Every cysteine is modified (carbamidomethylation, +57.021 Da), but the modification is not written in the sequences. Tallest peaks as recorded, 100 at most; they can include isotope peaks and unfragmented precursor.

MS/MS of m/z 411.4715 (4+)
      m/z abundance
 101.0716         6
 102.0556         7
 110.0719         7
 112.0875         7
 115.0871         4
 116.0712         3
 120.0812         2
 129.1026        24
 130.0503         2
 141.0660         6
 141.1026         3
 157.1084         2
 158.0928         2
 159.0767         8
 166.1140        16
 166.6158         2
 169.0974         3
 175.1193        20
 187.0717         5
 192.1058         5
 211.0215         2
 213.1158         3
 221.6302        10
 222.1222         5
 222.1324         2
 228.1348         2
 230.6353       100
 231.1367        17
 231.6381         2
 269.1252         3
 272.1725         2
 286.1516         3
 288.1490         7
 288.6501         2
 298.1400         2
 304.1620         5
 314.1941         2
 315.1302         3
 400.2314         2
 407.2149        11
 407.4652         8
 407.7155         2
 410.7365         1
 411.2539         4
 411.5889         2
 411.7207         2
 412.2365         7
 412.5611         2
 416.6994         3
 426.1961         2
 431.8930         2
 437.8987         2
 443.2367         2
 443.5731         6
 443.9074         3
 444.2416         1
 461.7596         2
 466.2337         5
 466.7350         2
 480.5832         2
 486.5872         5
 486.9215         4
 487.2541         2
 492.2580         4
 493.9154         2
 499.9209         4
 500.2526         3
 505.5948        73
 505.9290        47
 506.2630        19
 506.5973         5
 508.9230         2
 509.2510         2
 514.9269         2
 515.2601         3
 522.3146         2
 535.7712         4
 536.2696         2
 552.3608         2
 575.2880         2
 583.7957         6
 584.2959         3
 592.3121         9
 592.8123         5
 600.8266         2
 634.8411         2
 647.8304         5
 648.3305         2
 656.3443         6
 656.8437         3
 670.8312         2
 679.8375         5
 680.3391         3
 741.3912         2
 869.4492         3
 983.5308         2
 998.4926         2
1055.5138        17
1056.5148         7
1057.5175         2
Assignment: KGEQIRVQEDERR (prob. 0.99)
PTMs: none
Share of listed intensity explained: 74%
Residues whose order the peaks leave open: I5-R6, Q8-E9
Assignments:
m/z 101.0716: immonium Q
m/z 102.0556: immonium E
m/z 112.0875: immonium R-NH3
m/z 157.1084: y1-H2O
m/z 158.0928: y1-NH3
m/z 159.0767: internal GE-CO
m/z 166.1140: y2²⁺
m/z 166.6158: y2²⁺ 13C
m/z 169.0974: b2-NH3
m/z 175.1193: y1
m/z 187.0717: internal GE
m/z 221.6302: y3-H2O²⁺
m/z 222.1222: y3-NH3²⁺
m/z 222.1324: y3-H2O²⁺ 13C
m/z 228.1348: internal VQ
m/z 230.6353: y3²⁺
m/z 231.1367: y3²⁺ 13C
m/z 231.6381: y3²⁺ 13C2
m/z 286.1516: internal ER
m/z 288.1490: y4²⁺
m/z 288.6501: y4²⁺ 13C
m/z 298.1400: b3-NH3
m/z 314.1941: y2-NH3
m/z 315.1302: internal GEQ
m/z 407.2149: parent-NH3⁴⁺
m/z 407.4652: parent-NH3⁴⁺ 13C
m/z 407.7155: parent-NH3⁴⁺ 13C2
m/z 416.6994: y6²⁺
m/z 426.1961: b4-NH3
m/z 443.2367: y3-NH3
m/z 443.5731: y10³⁺
m/z 443.9074: y10³⁺ 13C
m/z 444.2416: y10³⁺ 13C2
m/z 461.7596: b8-NH3²⁺
m/z 466.2337: y7²⁺
m/z 466.7350: y7²⁺ 13C
m/z 486.5872: y11³⁺
m/z 486.9215: y11³⁺ 13C
m/z 487.2541: y11³⁺ 13C2
m/z 505.5948: y12³⁺
m/z 505.9290: y12³⁺ 13C
m/z 506.2630: y12³⁺ 13C2
m/z 506.5973: y12³⁺ 13C3
m/z 535.7712: y8-NH3²⁺
m/z 536.2696: y8-NH3²⁺ 13C
m/z 575.2880: y4
m/z 583.7957: b10-NH3²⁺
m/z 584.2959: b10-NH3²⁺ 13C
m/z 592.3121: b10²⁺
m/z 592.8123: b10²⁺ 13C
m/z 600.8266: y9²⁺
m/z 647.8304: b11-H2O²⁺
m/z 648.3305: b11-H2O²⁺ 13C
m/z 656.3443: y10-NH3²⁺
m/z 656.8437: y10-NH3²⁺ 13C

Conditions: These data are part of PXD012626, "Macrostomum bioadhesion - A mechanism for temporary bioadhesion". This one is from Macrostomum lignano. The sample: strain: DV1; material: tail tissue; extract: deglycosylated. The protein sample was treated with Lys-N for digestion. Instrument = Q Exactive; fragmentation = HCD.